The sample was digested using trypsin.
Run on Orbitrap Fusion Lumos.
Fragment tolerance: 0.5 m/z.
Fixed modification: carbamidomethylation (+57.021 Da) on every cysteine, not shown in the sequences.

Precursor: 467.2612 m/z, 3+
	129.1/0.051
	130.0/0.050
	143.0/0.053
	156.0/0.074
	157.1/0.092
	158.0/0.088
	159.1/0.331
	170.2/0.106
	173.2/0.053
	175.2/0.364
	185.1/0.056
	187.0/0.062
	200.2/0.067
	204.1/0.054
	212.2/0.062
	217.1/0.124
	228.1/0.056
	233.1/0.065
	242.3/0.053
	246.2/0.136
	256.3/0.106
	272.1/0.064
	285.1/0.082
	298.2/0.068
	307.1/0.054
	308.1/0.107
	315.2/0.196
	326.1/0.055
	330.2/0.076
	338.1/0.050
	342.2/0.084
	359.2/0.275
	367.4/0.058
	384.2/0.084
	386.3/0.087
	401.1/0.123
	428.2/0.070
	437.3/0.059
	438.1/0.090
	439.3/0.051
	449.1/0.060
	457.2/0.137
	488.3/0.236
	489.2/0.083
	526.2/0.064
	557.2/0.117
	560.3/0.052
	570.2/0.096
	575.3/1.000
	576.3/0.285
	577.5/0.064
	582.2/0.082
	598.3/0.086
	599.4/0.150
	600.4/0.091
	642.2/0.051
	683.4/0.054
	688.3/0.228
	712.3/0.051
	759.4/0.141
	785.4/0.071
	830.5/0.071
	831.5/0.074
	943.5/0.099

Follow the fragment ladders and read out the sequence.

The neutral mass calculated from the precursor m/z 467.2612 and charge 3+ is 1398.762 Da.

y series, reading in from the C-terminus, initial value water plus a proton (19.018):
y1 175.2: +156.2 = R
y2 246.2: +71.0 = A
y3 359.2: +113.0 = L/I
y4 488.3: +129.1 = E
y5 575.3: +87.0 = S
y6 688.3: +113.0 = L/I
y7 759.4: +71.1 = A
y8 830.5: +71.1 = A
y9 943.5: +113.0 = L/I
From the end of the y ladder to the whole peptide (MH+): 456.3 = residues not identified by this step

b series (read from the N-terminus; start 1.007, a proton):
b2 143.0: +142.0 = perhaps A + A
b4 457.2: +314.2 = a gap consistent with K/Q + W
b5 570.2: +113.0 = L/I
b7 712.3: +142.1 = perhaps A + A

Sequence with mass gaps: (142.0 Da)(314.2 Da)LAALSELAR. Each L may be isoleucine.

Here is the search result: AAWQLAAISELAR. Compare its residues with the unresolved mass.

142.0: AA, 142.074 by calculation
314.2: WQ, 314.138 by calculation
Total: 1398.762 Da calculated, 1398.762 Da from the precursor.

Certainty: very high, 99%
Peaks accounted for: y(1) at 175.2, y(2) at 246.2, y(3) at 359.2, y(4) at 488.3, y(5) at 575.3, y(6) at 688.3, y(7) at 759.4, y(8) at 830.5, y(9) at 943.5, b(2) at 143.0, b(4) at 457.2, b(5) at 570.2, b(7) at 712.3, y(1)-H2O at 157.1, y(2)-H2O at 228.1, y(5)-H2O at 557.2, immonium W at 159.1, y(4) isotope at 489.2, y(5) isotope at 576.3